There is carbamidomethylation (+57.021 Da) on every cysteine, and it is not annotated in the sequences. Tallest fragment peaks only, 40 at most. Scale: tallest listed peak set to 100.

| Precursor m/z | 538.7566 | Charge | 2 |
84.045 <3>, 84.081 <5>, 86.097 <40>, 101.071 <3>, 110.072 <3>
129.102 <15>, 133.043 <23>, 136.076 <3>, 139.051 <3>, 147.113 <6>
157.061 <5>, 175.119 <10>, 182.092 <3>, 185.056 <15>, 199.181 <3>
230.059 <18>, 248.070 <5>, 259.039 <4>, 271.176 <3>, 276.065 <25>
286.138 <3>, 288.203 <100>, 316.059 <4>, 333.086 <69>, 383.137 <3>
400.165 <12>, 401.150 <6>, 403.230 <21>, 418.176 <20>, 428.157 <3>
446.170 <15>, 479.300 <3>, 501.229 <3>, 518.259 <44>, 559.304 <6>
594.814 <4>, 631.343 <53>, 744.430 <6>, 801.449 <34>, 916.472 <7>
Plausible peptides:
#1 CDGLIN[Deamidated]DIR (prob. 99%)
Monoisotopic mass: 1075.4968 Da
Interpreted peaks:
- 288.203: y2
- 333.086: b3
- 631.343: y5
- 518.259: y4
- 86.097: imm(L/I)
- 801.449: y7
- 276.065: b2
- 133.043: a1
- 403.230: y3
- 418.176: a4
- 446.170: b4
- 175.119: y1
- 916.472: y8
- 744.430: y6
- 248.070: a2
- 271.176: y2-NH3
- 286.138: int(DGL)
- 501.229: y4-NH3
- 428.157: b4-H2O

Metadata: In terms of species, the sample is from Sordaria macrospora. Sample conditions: strain: R19027 (wild type); genotype: wild type; genome: PRJNA391581; material: mycelium; time: 7 days; medium: BMM liquid medium; method: trypsin digestion, pH 8. Digestion: trypsin.